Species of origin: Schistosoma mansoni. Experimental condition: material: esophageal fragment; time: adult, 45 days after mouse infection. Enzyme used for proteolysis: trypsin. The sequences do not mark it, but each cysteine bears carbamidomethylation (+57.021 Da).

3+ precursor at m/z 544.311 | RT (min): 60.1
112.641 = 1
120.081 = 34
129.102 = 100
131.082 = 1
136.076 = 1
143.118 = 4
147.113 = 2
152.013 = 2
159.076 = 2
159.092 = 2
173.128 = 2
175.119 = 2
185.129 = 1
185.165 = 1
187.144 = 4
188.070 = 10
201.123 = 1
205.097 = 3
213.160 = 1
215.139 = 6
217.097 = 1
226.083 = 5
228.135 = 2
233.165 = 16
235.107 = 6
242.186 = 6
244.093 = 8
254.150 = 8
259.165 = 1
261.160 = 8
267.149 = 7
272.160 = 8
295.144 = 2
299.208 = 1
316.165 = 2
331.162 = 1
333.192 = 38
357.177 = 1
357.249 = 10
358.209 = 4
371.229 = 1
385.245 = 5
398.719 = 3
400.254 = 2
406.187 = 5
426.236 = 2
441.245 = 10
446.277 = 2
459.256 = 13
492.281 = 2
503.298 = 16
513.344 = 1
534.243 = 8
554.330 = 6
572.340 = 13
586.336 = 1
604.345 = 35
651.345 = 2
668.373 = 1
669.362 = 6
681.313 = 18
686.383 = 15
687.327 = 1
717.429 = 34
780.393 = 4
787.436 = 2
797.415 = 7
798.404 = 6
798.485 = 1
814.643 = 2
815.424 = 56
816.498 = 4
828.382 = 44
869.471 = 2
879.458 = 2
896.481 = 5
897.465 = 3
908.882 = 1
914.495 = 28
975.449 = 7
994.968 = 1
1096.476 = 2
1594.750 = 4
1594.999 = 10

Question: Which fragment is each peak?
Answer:
ion	m/z
y1	205.097
y2	333.192
y3	446.277
y4	503.298
y5	604.345
y6	717.429
y7	816.498
b4	358.209
b5	459.256
b6	572.340
b7	686.383
b8	815.424
b9	914.495
y2-NH3	316.165
y5-H2O	586.336
y7-H2O	798.485
b5-H2O	441.245
b6-H2O	554.330
b7-H2O	668.373
b7-NH3	669.362
b8-H2O	797.415
b8-NH3	798.404
b9-H2O	896.481
b9-NH3	897.465
a8	787.436
int SA-CO	131.082
int SA	159.076
int VI-CO	185.165
int TL-CO	187.144
int VI	213.160
int TL	215.139
int NE-H2O	226.083
int LN	228.135
int IK	242.186
int NE	244.093
int ITG-H2O	254.150
int ITG	272.160
int GIK	299.208
int SAAT	331.162
int LNE	357.177
int VITG	371.229
int ITGI	385.245
int TGIK	400.254
Imm-W	159.092

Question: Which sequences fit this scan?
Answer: KSAATLNEVITGIKW
Assignment confidence: high

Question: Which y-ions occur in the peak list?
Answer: y1, y2, y3, y4, y5, y6 and y7.